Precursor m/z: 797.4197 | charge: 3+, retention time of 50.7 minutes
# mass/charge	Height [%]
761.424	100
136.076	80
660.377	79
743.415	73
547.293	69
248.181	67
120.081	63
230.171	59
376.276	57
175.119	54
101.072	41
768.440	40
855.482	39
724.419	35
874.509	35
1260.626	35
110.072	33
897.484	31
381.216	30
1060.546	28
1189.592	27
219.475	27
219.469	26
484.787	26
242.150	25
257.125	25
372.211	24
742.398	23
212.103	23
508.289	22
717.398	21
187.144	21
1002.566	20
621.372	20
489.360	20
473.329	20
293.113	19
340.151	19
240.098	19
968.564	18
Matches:
* (+229.16)-ESTITLQQAEYEFLSFVR: high, 99%
Chemical formula: C106[13C]4H169N24[15N]O34 | Precursor mass error: +0.2 ppm | Explained intensity: 63% | Bonds covered: 13 of 17 | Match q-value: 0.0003 | Source protein: Oligoribonuclease, mitochondrial (REXO2, Q9Y3B8) | Neutral mass: 2389.237 Da
Matched peaks: 101.07 [imm Q], 120.08 [imm F], 136.08 [imm Y], 175.12 [y1+], 230.17 [whole tag], 242.15 [internal LQ], 257.13 [internal QQ], 293.11 [internal EY], 508.29 [y4+], 547.29 [b3+], 621.37 [y5+], 660.38 [b4+], 743.42 [b5-H2O+], 761.42 [b5+], 768.44 [y6+], 874.51 [b6+], 897.48 [y7+], 1002.57 [b7+], 1060.55 [y8+], 1189.59 [y9+], 1260.63 [y10+]

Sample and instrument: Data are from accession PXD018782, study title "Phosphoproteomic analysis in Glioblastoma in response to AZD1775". Material from Homo sapiens was analysed. Protein cleavage by trypsin. The experiment used HCD for fragmentation.